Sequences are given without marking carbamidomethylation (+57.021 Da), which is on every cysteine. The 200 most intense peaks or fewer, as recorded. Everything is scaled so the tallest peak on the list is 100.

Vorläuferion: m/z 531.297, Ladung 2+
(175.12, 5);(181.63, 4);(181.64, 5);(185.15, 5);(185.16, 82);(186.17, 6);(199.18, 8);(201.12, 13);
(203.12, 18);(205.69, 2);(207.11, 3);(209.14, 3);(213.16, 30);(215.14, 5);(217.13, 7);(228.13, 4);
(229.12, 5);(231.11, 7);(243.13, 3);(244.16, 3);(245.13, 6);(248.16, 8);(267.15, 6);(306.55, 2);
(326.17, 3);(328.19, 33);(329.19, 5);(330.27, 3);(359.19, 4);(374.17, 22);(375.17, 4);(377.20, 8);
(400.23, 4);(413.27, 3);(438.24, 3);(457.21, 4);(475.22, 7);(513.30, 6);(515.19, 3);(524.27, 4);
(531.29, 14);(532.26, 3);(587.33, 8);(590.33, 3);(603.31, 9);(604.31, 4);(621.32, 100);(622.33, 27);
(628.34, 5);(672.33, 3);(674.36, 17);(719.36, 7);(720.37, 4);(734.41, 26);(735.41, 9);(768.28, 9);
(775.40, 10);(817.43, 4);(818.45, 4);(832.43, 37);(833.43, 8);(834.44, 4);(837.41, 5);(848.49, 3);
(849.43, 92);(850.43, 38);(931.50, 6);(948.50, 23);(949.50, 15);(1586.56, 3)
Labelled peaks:
| m/z | ion |
|---|---|
| 248.16 | y2 +TK |
| 377.20 | y3 +E |
| 524.27 | y4 +F |
| 621.32 | y5 +P |
| 734.41 | y6 +I |
| 849.43 | y7 +D |
| 948.50 | y8 +V |
| 213.16 | b2 +IV |
| 328.19 | b3 +D |
| 359.19 | y3-H2O |
| 603.31 | y5-H2O |
| 185.16 | a2 |
| 201.12 | internal-DI-CO |
| 217.13 | internal-PF-CO |
| 229.12 | internal-DI |
| 245.13 | internal-PF |
| 326.17 | internal-DIP |
| 374.17 | internal-PFE |
| 475.22 | internal-PFET |
| 186.17 | a2 13C |
| 329.19 | b3 13C |
| 375.17 | internal-PFE 13C |
| 604.31 | y5-H2O 13C |
| 622.33 | y5 13C |
| 735.41 | y6 13C |
| 850.43 | y7 13C |
| 949.50 | y8 13C |
ID: IVDIPFETK (99%)
PTMs: none
Calculated mass: 1060.5805 Da
Matched intensity: 69%
Cleavages seen: 7 of 8
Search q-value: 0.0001
From protein: K(+)/H(+) antiporter 1 (KHA1, P40309)
Position in protein: 792-800
Residues whose order the peaks leave open: T8-K9

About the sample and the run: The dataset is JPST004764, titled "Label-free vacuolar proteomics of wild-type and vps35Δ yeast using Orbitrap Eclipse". The sample originates from Saccharomyces cerevisiae. Recorded for this sample: strain: BY4741; material: isolated vacuoles; genotype: vps35 deletion; time: stationary phase. Digestion: trypsin. Fragmentation: HCD; instrument: Orbitrap Eclipse.